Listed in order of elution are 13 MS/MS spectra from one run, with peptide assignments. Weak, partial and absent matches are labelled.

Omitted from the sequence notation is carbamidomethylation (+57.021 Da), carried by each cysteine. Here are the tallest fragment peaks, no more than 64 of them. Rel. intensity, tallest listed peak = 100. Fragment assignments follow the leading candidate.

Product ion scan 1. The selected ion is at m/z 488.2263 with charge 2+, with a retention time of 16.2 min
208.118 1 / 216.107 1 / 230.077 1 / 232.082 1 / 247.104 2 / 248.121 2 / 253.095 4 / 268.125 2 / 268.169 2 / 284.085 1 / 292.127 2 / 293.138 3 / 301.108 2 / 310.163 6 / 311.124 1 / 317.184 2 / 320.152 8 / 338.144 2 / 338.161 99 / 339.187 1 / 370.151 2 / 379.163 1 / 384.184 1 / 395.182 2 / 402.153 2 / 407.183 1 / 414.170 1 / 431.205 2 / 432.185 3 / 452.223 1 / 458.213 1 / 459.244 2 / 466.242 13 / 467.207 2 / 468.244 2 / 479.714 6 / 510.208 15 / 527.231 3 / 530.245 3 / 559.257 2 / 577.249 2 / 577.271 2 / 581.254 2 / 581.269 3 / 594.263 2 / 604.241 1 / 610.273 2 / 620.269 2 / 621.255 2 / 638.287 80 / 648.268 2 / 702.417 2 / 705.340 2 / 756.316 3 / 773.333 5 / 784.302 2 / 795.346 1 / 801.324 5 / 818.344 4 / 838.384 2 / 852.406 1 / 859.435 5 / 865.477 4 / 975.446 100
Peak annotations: no ion series assigned
Interpretation: not identified

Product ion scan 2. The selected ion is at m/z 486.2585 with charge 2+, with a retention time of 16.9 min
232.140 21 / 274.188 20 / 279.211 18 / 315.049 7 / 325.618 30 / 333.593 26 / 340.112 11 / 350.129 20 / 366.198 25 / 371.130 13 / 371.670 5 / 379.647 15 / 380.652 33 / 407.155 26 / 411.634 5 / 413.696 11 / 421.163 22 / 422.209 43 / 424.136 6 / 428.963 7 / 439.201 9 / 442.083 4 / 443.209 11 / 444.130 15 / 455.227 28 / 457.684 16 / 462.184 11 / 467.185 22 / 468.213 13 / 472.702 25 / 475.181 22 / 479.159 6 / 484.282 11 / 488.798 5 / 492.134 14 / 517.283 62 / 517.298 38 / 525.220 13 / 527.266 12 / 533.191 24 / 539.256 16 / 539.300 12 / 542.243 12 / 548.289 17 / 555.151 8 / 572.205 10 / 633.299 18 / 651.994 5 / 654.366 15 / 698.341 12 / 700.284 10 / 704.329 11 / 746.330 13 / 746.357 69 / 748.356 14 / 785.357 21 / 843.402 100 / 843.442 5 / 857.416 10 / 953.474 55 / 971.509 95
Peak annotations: y2 (274.188), y7-NH3^2 (413.696), y7^2 (422.209), b4 (455.227), y4 (517.283), y6 (746.357), y7 (843.402), p (971.509)
Interpretation: KPNN(+0.98)GWVR (prob. 90%)

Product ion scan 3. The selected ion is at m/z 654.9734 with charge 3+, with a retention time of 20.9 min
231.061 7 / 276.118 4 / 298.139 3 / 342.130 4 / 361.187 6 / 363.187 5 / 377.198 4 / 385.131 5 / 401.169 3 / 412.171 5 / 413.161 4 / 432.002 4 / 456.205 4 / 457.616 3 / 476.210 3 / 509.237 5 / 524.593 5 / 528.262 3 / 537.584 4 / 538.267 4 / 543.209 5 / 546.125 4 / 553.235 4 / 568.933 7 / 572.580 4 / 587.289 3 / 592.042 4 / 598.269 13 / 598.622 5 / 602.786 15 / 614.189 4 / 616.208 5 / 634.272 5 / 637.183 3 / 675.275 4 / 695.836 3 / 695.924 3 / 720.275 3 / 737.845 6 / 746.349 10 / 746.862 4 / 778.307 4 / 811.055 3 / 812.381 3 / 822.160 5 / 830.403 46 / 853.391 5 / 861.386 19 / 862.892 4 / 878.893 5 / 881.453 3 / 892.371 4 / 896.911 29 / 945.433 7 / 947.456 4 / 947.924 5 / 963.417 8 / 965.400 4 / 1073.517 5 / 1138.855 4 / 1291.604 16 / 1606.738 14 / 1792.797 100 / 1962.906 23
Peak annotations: DD internal (231.061), DPQ(+0.98) internal (342.130), y3 (361.187), VADD internal (401.169), y4 (476.210), y9-H2O^2 (528.262), y5-NH3 (587.289), y16^3 (598.269), y10^2 (602.786), y12^2 (695.836), y13-NH3^2 (737.845), y13^2 (746.349), y7-H2O (812.381), y7 (830.403), y15^2 (861.386), y16^2 (896.911), y8 (945.433), y9 (1073.517), y11 (1291.604), y14 (1606.738), y16 (1792.797), p (1962.906)
Interpretation: AVADDTVSMKDPQ(+0.98)KDADR (prob. 95%)

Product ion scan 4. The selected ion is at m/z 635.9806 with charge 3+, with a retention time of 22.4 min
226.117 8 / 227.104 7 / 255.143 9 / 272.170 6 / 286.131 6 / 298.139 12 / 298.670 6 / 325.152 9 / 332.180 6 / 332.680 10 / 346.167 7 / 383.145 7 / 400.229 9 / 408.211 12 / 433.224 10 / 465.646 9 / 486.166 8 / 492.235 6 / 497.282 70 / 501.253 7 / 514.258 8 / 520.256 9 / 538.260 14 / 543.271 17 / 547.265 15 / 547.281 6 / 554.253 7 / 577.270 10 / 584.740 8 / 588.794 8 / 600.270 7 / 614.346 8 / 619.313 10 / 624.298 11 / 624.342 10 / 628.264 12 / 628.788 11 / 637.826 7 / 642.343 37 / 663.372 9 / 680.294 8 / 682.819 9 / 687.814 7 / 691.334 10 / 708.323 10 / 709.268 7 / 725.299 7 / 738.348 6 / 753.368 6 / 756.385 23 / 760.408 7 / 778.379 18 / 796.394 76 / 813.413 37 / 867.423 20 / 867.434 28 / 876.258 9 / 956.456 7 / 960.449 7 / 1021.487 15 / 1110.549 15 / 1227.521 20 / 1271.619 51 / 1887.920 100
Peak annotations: PGA internal (226.117), PE internal (227.104), y2-NH3 (255.143), y2 (272.170), b3-NH3 (298.139), y7-H2O^2 (332.180), y4 (400.229), y5 (497.282), b10^2 (520.256), y11-H2O^2 (538.260), b5 (543.271), y11^2 (547.265), a6 (614.346), b6-H2O (624.342), b6 (642.343), y15-NH3^2 (738.348), b7 (756.385), y8-H2O (778.379), y8 (796.394), b8 (813.413), y9 (867.434), b10-H2O (1021.487), b11 (1110.549)
Interpretation: KADVEVNGPEADT(-18.01)TPGAPR (prob. 35%); or KADVEVNGPEADTT(-18.01)PGAPR (prob. 35%); or KADVEVNGPEAD(-18.01)TTPGAPR (prob. 15%)

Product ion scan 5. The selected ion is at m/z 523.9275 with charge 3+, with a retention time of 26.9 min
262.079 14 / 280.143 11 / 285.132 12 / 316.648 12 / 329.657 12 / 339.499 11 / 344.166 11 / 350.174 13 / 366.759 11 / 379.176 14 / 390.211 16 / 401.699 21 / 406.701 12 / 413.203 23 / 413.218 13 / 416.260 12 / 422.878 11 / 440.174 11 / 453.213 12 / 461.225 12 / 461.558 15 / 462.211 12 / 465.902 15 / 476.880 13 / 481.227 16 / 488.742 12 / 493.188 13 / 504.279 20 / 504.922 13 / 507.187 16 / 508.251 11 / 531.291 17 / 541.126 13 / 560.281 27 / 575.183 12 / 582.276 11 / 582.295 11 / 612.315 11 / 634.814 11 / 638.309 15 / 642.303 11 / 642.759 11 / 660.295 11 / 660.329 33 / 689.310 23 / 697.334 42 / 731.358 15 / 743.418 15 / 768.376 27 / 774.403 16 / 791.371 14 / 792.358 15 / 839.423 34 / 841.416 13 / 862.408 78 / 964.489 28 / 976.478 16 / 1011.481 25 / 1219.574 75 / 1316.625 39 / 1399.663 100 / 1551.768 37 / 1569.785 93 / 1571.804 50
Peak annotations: b5-H2O (390.211), b8^2 (401.699), y3 (413.218), y8^2 (488.742), y13^3 (504.922), y4 (560.281), y5 (697.334), b7 (731.358), y6 (768.376), y7 (839.423), y8 (976.478), y10 (1219.574), y11 (1316.625), y12 (1399.663)
Interpretation: GLT(-18.01)PGWHAAHFHEK (prob. 85%)

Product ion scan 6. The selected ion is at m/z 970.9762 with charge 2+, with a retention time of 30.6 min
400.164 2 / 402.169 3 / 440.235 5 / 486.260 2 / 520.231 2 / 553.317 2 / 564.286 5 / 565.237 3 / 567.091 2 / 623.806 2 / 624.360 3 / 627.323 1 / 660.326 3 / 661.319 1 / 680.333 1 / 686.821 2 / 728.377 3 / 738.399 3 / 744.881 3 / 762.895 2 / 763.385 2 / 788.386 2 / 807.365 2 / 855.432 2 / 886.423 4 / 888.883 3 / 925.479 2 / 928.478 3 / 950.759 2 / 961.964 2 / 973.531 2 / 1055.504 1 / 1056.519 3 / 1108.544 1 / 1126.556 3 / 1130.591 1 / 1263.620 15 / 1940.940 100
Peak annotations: b4-H2O (400.164), y4 (440.235), y5 (553.317), b5 (565.237), y12-NH3^2 (623.806), y6 (624.360), b6-H2O (660.326), y13-NH3^2 (680.333), y7 (738.399), b8 (886.423), p-H2O^2 (961.964), y10 (1055.504), y11-H2O (1108.544), y11 (1126.556), y12 (1263.620), p (1940.940)
Interpretation: GCTVFIHAETSNAIHGAR (prob. 90%)

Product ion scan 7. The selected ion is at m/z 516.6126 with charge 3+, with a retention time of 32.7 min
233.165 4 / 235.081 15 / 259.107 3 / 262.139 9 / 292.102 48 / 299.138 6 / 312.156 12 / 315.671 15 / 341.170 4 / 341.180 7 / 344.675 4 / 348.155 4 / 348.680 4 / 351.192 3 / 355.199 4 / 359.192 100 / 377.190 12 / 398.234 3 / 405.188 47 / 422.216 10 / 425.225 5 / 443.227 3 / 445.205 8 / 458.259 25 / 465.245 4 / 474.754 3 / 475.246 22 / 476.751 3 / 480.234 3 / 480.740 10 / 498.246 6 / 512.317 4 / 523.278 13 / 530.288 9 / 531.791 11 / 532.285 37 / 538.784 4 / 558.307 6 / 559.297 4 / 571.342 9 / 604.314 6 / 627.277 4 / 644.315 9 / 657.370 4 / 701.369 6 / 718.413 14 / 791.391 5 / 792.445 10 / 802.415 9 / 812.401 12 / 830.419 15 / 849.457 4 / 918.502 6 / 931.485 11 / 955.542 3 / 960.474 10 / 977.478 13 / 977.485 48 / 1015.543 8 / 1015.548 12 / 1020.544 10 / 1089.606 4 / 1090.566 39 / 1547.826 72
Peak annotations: b2 (235.081), y2 (262.139), b3 (292.102), VPD internal (312.156), b6^2 (315.671), y3-H2O (341.180), AEF internal (348.155), b7^2 (351.192), y3 (359.192), a4 (377.190), b4 (405.188), PAEF internal (445.205), y4 (458.259), b9-H2O^2 (480.234), b9-NH3^2 (480.740), y5 (571.342), y12^2 (657.370), b7 (701.369), y6 (718.413), a8 (802.415), b8-H2O (812.401), b8 (830.419), y8 (918.502), b9-NH3 (960.474), b9 (977.485), y9 (1015.548), b10 (1090.566), p (1547.826)
Interpretation: D(-18.01)HGLKPAEFIVPDK (prob. 90%)

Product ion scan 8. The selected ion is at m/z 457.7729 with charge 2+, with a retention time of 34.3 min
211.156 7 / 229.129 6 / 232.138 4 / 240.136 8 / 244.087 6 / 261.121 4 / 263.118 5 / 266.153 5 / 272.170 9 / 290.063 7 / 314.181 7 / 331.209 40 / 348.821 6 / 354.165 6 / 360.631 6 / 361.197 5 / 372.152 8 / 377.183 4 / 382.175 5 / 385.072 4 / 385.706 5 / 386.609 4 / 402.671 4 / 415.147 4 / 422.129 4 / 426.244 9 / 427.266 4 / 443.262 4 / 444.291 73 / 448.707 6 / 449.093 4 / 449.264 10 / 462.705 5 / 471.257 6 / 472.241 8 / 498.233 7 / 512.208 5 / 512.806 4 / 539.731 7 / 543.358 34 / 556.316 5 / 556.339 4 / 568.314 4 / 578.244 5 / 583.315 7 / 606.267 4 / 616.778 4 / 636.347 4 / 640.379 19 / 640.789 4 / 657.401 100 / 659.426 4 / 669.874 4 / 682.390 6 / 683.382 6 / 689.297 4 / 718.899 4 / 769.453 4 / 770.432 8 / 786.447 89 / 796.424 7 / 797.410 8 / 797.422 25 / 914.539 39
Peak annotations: y2 (232.138), b2-H2O (240.136), y3-NH3 (314.181), y3 (331.209), y4-NH3 (427.266), a4 (443.262), y4 (444.291), p-NH3^2 (449.264), b4 (471.257), y5 (543.358), y6-NH3 (640.379), y6 (657.401), y7 (786.447), p (914.539)
Interpretation: KENVIVGR (prob. 99%)

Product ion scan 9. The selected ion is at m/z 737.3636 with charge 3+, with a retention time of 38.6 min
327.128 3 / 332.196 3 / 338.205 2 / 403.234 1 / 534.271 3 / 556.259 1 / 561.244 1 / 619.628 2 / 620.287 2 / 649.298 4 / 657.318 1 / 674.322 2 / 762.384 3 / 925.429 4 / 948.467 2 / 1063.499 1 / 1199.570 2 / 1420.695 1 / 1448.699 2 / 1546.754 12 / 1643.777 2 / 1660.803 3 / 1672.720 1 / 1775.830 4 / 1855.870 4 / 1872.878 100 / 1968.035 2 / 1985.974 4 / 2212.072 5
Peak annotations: PDN internal (327.128), y3 (332.196), b3 (338.205), y4 (403.234), y5 (534.271), PDNPH internal (561.244), y6 (649.298), PDNPHL internal (674.322), y7 (762.384), y8 (948.467), y10 (1199.570), b12 (1448.699), y13 (1546.754), y14-NH3 (1643.777), y14 (1660.803), y15 (1775.830), y16-NH3 (1855.870), y16 (1872.878), y17 (1985.974)
Interpretation: (-18.01)-ELIPDNPHLHNWLDMAGQK (prob. 70%)

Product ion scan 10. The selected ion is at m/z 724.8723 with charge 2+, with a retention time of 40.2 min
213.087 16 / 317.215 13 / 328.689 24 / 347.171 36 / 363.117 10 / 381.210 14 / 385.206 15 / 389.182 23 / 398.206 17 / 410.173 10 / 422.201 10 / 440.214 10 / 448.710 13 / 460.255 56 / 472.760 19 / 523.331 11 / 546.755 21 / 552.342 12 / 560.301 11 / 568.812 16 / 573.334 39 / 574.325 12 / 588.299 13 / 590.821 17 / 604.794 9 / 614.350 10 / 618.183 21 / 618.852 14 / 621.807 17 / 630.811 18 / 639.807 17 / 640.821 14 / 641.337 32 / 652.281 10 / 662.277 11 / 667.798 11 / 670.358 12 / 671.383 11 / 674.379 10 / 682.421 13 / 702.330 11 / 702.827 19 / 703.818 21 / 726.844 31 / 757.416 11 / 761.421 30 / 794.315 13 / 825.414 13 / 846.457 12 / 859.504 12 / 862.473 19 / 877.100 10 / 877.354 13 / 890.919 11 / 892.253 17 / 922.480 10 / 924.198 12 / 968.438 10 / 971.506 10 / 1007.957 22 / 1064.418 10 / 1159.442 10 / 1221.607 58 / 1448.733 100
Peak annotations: y3 (347.171), y7^2 (381.210), b5-H2O (422.201), b5 (440.214), y4 (460.255), y5 (573.334), y12-H2O^2 (630.811), y12^2 (639.807), y6 (674.379), y7 (761.421), y8 (862.473), y11 (1221.607), p (1448.733)
Interpretation: GLGPDFTSTLLN(+0.98)GR (prob. 90%)

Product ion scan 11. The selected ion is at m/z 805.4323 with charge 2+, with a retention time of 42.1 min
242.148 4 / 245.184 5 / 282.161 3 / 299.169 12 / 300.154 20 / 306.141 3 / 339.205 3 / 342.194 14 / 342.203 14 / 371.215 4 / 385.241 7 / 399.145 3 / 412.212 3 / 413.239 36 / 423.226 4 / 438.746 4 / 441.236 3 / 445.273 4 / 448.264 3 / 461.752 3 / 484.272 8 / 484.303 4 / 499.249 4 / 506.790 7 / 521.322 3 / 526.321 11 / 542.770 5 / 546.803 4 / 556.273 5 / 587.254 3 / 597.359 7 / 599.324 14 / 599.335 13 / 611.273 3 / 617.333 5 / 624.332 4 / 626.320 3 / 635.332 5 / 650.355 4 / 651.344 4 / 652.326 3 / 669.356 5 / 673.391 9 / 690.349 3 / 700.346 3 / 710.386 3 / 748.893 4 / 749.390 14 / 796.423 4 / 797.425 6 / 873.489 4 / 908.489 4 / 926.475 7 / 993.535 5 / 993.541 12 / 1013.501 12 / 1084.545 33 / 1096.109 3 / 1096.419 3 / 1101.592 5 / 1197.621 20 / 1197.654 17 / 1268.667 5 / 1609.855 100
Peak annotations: LDA internal (300.154), b3 (342.203), a4 (385.241), b4 (413.239), y4 (521.322), b5 (526.321), y9^2 (542.770), b6 (597.359), y10^2 (599.324), y11-NH3^2 (626.320), y5 (650.355), y13^2 (748.893), p-H2O^2 (796.423), y6 (797.425), y7 (926.475), y8 (1013.501), y9 (1084.545), y10 (1197.621), y11 (1268.667), p (1609.855)
Interpretation: ILDAIASEFEAFRK (prob. 99%)

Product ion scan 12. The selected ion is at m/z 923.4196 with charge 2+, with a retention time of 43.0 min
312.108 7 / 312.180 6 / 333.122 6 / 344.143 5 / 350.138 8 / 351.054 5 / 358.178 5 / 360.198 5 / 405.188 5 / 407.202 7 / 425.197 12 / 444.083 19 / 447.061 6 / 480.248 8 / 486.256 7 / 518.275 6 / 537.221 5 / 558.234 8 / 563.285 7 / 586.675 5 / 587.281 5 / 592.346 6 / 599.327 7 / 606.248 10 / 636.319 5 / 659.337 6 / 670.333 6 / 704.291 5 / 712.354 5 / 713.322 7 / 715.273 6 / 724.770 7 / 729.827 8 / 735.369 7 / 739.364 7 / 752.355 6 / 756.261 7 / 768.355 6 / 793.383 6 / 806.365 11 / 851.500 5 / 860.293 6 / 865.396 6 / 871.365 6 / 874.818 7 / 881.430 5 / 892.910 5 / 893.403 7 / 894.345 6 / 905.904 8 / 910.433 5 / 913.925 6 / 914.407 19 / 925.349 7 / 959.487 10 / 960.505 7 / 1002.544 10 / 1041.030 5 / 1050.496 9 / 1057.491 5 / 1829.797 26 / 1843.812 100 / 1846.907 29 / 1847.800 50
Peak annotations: y5 (606.248), y14-H2O^2 (768.355), y7 (806.365), p-H2O^2 (914.407), y9 (1050.496)
Interpretation: YEADGLFLMTVDSNN(+0.98)R (prob. 35%); or YEADGLFLMTVDSN(+0.98)NR (prob. 20%)

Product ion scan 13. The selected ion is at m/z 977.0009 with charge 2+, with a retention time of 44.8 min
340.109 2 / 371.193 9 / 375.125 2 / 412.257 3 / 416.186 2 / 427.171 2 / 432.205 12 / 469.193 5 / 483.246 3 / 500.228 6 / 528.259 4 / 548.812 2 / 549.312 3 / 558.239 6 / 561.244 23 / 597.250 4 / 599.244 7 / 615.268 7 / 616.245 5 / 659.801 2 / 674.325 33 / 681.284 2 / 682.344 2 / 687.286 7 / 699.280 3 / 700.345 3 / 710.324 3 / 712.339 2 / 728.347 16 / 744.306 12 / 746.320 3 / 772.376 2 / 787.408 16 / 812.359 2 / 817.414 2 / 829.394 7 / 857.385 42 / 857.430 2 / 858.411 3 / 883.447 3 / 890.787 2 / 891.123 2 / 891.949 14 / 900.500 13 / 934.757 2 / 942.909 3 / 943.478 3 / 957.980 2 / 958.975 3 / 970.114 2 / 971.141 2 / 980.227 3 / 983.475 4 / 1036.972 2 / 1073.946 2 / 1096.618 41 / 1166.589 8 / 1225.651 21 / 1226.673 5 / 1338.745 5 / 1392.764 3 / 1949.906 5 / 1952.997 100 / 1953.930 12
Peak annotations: b4 (371.193), y3 (432.205), b5 (500.228), y9^2 (548.812), y9^2 13C (549.312), y4 (561.244), b6-H2O (597.250), b6 (615.268), y5 (674.325), b7-H2O (710.324), b7 (728.347), y6 (787.408), a8 (829.394), b8 (857.385), y15-NH3^2 (883.447), y15^2 (891.949), y7 (900.500), y9 (1096.618), b11 (1166.589), y10 (1225.651), y11 (1338.745), b13 (1392.764), p (1952.997)
Interpretation: GIAEEDLEPVLLIECPR (prob. 99%)

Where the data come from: Sampled organism(s): Caulobacter vibrioides NA1000. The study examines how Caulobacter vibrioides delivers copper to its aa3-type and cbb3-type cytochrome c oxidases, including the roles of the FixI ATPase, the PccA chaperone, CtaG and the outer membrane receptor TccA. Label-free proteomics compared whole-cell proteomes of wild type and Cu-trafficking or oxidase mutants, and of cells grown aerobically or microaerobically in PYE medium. Washed cell pellets lysed by pressure disruption with 0.01% SDS; FASP with DTT/iodoacetamide and overnight trypsin digestion; nanoElute C18 25 cm nano-LC coupled to timsTOF Pro, DDA-PASEF, Mascot search. Conditions of this sample: strain: NA1000; material: whole cells. Peptides were produced with trypsin as the protease. MS/MS acquired on timsTOF Pro.